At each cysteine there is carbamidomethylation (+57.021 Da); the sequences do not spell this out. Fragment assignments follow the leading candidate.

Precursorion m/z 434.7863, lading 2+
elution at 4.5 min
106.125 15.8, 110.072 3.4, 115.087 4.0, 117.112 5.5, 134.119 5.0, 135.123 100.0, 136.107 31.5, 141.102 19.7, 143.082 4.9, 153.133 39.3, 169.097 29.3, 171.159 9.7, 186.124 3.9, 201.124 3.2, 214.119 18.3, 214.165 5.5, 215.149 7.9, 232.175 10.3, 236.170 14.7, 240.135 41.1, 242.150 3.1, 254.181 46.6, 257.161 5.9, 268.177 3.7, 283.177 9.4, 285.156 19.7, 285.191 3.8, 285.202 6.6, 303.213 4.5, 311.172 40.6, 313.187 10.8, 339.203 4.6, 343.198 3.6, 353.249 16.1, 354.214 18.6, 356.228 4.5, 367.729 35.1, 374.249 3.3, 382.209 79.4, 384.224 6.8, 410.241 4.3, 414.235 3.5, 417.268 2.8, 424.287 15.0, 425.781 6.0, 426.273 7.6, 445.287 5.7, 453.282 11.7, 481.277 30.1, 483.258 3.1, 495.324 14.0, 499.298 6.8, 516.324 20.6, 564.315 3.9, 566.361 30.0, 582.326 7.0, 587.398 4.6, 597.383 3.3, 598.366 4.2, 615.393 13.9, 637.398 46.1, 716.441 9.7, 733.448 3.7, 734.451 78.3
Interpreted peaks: 153.133 y1; 254.181 y2; 353.249 y3; 424.287 y4; 495.324 y5; 566.361 y6; 637.398 y7; 734.451 y8; 367.729 y8 2+; 232.175 b2; 303.213 b3; 374.249 b4; 445.287 b5; 516.324 b6; 615.393 b7; 716.441 b8; 135.123 y1-H2O; 136.107 y1-NH3; 236.170 y2-H2O; 214.165 b2-H2O; 215.149 b2-NH3; 285.202 b3-H2O; 499.298 b6-NH3; 597.383 b7-H2O; 598.366 b7-NH3; 587.398 a7; 425.781 parent-H2O 2+; 426.273 parent-NH3 2+; 115.087 internal AA-CO; 141.102 internal PA-CO; 143.082 internal AA; 169.097 internal PA; 201.124 internal VT; 214.119 internal AAA; 240.135 internal PAA; 242.150 internal AAV; 285.156 internal AAAA; 311.172 internal PAAA; 313.187 internal AAAV; 343.198 internal AAVT; 382.209 internal PAAAA; 481.277 internal PAAAAV
Candidates, best first:
  K[Label:13C(6)]PAAAAVTK[Label:13C(6)], probability 99%
Modified residues: a heavy SILAC label on K1 and a heavy SILAC label on K9; Elemental formula: C26[13C]12H69N11O11; Theoretical neutral mass: 867.5581 Da; Precursor error: -0.0 ppm; Explained intensity: 86%; Bond coverage: 8 of 8; Protein: Histone H1.2 (H1-2, P15864); Location: 160-168; Species: Mus musculus

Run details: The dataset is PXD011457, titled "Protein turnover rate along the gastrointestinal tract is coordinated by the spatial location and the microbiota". The origin of the sample is Mus musculus. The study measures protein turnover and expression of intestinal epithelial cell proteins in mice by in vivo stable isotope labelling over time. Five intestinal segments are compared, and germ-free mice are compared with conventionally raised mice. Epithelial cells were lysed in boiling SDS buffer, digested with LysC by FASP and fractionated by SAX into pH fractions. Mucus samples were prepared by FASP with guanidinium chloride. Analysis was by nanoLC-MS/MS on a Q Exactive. Experimental condition: treatment: germ-free. The data were collected using HCD fragmentation.